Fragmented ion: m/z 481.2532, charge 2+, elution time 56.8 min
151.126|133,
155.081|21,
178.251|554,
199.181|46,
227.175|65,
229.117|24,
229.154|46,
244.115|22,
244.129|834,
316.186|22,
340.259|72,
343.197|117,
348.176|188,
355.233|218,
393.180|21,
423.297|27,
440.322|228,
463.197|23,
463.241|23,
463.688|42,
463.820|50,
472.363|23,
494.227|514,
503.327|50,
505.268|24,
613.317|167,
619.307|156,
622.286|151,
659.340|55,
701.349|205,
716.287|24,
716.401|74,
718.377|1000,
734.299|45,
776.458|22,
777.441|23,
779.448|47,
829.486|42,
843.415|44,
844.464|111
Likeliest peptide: LLYDNVPGA, probability 0.99
Mods: none
Formula: C44H68N10O14
Theoretical neutral mass: 960.4916 Da
Error: +0.2 ppm
Matched intensity: 44%
Source protein: Nuclear body protein SP140 (SP140, Q13342)
Residues: 436-444
Protein's organism: Homo sapiens
Fragment assignments:
ion	m/z
PG internal	155.08
a2	199.18
b2	227.18
y3	244.13
y4	343.20
b4	505.27
b5	619.31
b6-NH3	701.35
b6	718.38
Looks chimeric with: LLIGATM[Oxidation]QV, 2+, precursor 481.27. Ions: b3 340.26, y3 393.18, y4 494.23, y6 622.29, b7 716.40, b8 844.46

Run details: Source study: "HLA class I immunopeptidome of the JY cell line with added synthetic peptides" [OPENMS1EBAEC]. The biological material was derived from Homo sapiens. Sample details: strain: JY cell line. The experiment did not involve protease digestion of the sample. How were the ions fragmented? By CID.